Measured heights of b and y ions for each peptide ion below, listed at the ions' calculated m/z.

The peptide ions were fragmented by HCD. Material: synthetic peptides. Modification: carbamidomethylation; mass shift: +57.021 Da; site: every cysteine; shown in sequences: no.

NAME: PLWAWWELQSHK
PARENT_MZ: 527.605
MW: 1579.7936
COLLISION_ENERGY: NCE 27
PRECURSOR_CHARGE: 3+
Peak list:
147.113 [8%] <y1>
211.144 [32%] <b2>
284.172 [10%] <y2>
306.677 [21%] <y5++>
371.198 [34%] <y6++>
371.204 [34%] <y3>
397.223 [19%] <b3>
464.238 [19%] <y7++>
468.261 [53%] <b4>
499.262 [33%] <y4>
557.277 [28%] <y8++>
592.796 [30%] <y9++>
612.346 [70%] <y5>
654.340 [42%] <b5>
685.836 [100%] <y10++>
741.389 [72%] <y6>
742.378 [54%] <y11++>
840.419 [23%] <b6>
927.468 [42%] <y7>
969.462 [18%] <b7>
1113.548 [20%] <y8>
1184.585 [11%] <y9>

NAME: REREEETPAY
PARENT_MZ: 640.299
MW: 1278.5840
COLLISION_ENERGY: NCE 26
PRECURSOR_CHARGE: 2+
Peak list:
182.081 [10%] <y1>
286.151 [22%] <b2>
350.171 [94%] <y3>
350.672 [22%] <b5++>
415.194 [39%] <b6++>
442.252 [16%] <b3>
451.219 [36%] <y4>
465.717 [67%] <b7++>
549.762 [100%] <b9++>
571.295 [15%] <b4>
700.337 [13%] <b5>
709.304 [7%] <y6>
829.380 [25%] <b6>
930.428 [8%] <b7>
994.448 [23%] <y8>

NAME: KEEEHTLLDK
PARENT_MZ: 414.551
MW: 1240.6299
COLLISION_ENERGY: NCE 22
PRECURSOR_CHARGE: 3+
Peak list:
147.113 [40%] <y1>
262.140 [8%] <y2>
295.181 [5%] <y5++>
327.148 [29%] <b5++>
363.711 [6%] <y6++>
375.224 [14%] <y3>
377.672 [14%] <b6++>
387.187 [9%] <b3>
428.232 [13%] <y7++>
434.214 [11%] <b7++>
488.308 [22%] <y4>
490.756 [8%] <b8++>
516.230 [10%] <b4>
548.269 [100%] <b9++>
557.275 [63%] <y9++>
589.356 [24%] <y5>
653.289 [8%] <b5>

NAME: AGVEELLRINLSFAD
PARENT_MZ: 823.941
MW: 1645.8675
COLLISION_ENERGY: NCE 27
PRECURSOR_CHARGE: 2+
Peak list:
129.066 [2%] <b2>
134.045 [10%] <y1>
205.082 [67%] <y2>
228.134 [40%] <b3>
352.150 [52%] <y3>
357.177 [17%] <b4>
434.748 [11%] <b8++>
439.182 [38%] <y4>
486.219 [17%] <b5>
491.290 [5%] <b9++>
548.311 [53%] <b10++>
552.266 [17%] <y5>
599.304 [29%] <b6>
604.854 [52%] <b11++>
648.370 [38%] <b12++>
666.309 [10%] <y6>
712.388 [15%] <b7>
721.904 [10%] <b13++>
757.422 [17%] <b14++>
779.393 [8%] <y7>
868.489 [69%] <b8>
935.495 [38%] <y8>
981.573 [60%] <b9>
1048.579 [33%] <y9>
1095.616 [50%] <b10>
1161.663 [19%] <y10>
1208.700 [100%] <b11>
1290.705 [17%] <y11>
1295.732 [80%] <b12>
1419.748 [9%] <y12>
1442.800 [20%] <b13>

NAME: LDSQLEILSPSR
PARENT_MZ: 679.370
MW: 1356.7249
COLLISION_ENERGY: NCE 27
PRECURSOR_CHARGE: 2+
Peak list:
175.119 [4%] <y1>
229.118 [20%] <b2>
262.151 [1%] <y2>
316.150 [6%] <b3>
359.204 [41%] <y3>
444.209 [22%] <b4>
446.236 [90%] <y4>
521.798 [2%] <y9++>
557.293 [17%] <b5>
559.320 [66%] <y5>
565.314 [4%] <y10++>
672.404 [57%] <y6>
686.336 [19%] <b6>
799.420 [15%] <b7>
801.446 [100%] <y7>
912.504 [6%] <b8>
914.531 [64%] <y8>
999.536 [3%] <b9>
1042.589 [9%] <y9>
1129.621 [17%] <y10>
1244.648 [9%] <y11>

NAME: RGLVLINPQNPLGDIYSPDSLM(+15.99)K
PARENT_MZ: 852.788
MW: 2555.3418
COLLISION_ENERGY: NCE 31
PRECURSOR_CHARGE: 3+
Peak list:
147.113 [4%] <y1>
270.187 [1%] <b5++>
294.148 [9%] <y2>
326.729 [2%] <b6++>
327.214 [1%] <b3>
353.676 [2%] <y6++>
383.750 [1%] <b7++>
407.232 [3%] <y3>
426.282 [8%] <b4>
432.277 [9%] <b8++>
494.264 [10%] <y4>
496.306 [4%] <b9++>
539.366 [18%] <b5>
553.327 [23%] <b10++>
601.854 [9%] <b11++>
609.291 [1%] <y5>
652.450 [39%] <b6>
706.344 [32%] <y6>
726.358 [15%] <y13++>
744.420 [2%] <b14++>
766.493 [100%] <b7>
783.379 [2%] <y14++>
793.376 [26%] <y7>
895.935 [3%] <y16++>
956.439 [36%] <y8>
991.605 [22%] <b9>
1069.523 [8%] <y9>
1105.648 [47%] <b10>
1184.550 [7%] <y10>
1241.572 [23%] <y11>
1354.656 [5%] <y12>
1451.709 [17%] <y13>
1487.833 [6%] <b14>
1565.752 [3%] <y14>

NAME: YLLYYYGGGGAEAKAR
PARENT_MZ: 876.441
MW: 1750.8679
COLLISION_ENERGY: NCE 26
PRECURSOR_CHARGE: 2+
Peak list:
175.119 [7%] <y1>
246.156 [7%] <y2>
277.155 [57%] <b2>
390.239 [40%] <b3>
445.288 [10%] <y4>
518.762 [5%] <y11++>
553.302 [18%] <b4>
600.294 [14%] <y12++>
681.826 [40%] <y13++>
702.389 [10%] <y7>
716.365 [13%] <b5>
738.367 [67%] <y14++>
759.411 [8%] <y8>
794.910 [10%] <y15++>
816.432 [20%] <y9>
873.454 [86%] <y10>
879.429 [7%] <b6>
1036.517 [100%] <y11>
1199.580 [76%] <y12>
1362.644 [49%] <y13>
1475.728 [13%] <y14>

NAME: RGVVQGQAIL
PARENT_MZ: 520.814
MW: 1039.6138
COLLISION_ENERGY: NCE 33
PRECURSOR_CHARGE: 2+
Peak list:
132.102 [11%] <y1>
245.186 [12%] <y2>
270.666 [8%] <b5++>
299.177 [9%] <b6++>
313.198 [4%] <b3>
363.206 [9%] <b7++>
398.725 [19%] <b8++>
412.267 [16%] <b4>
540.325 [23%] <b5>
597.347 [8%] <b6>
725.405 [42%] <b7>
796.442 [100%] <b8>
909.526 [12%] <b9>

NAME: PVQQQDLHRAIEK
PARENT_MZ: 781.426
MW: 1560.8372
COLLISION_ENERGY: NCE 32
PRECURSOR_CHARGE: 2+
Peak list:
147.113 [7%] <y1>
197.128 [37%] <b2>
276.155 [12%] <y2>
325.187 [49%] <b3>
389.239 [8%] <y3>
453.246 [10%] <b4>
460.277 [10%] <y4>
551.791 [11%] <b9++>
581.304 [10%] <b5>
587.310 [67%] <b10++>
616.378 [24%] <y5>
619.336 [14%] <y10++>
643.852 [67%] <b11++>
683.365 [60%] <y11++>
696.331 [23%] <b6>
708.373 [100%] <b12++>
732.900 [28%] <y12++>
753.437 [29%] <y6>
866.521 [44%] <y7>
981.548 [44%] <y8>
1109.606 [40%] <y9>
1237.665 [55%] <y10>
1286.696 [11%] <b11>
1365.723 [21%] <y11>